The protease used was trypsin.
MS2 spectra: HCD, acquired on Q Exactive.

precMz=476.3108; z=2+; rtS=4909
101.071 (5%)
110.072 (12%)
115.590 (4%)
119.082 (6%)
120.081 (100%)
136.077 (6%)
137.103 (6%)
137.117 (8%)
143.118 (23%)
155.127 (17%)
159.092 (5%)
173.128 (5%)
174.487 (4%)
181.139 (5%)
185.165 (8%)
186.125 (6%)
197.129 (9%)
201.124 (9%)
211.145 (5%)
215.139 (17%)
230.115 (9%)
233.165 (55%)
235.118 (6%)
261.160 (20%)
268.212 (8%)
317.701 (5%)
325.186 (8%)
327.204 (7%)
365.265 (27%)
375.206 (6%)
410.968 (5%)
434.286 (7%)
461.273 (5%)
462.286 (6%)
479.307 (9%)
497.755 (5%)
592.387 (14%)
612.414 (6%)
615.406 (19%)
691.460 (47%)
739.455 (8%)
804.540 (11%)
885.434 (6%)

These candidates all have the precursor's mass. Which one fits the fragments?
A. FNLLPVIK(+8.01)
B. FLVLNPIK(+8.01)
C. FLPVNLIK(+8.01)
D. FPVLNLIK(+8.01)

Choice B, FLVLNPIK(+8.01). Matched b and y ions stand at 4 for A, 8 for B, 5 for C and 3 for D.

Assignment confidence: near certain
Marked peaks: 120.081: immonium F | 137.117: y1-H2O | 155.127: y1 | 211.145: internal PI | 233.165: a2 | 261.160: b2 | 268.212: y2 | 325.186: internal LNP | 327.204: internal VLN | 365.265: y3 | 479.307: y4 | 592.387: y5 | 691.460: y6 | 804.540: y7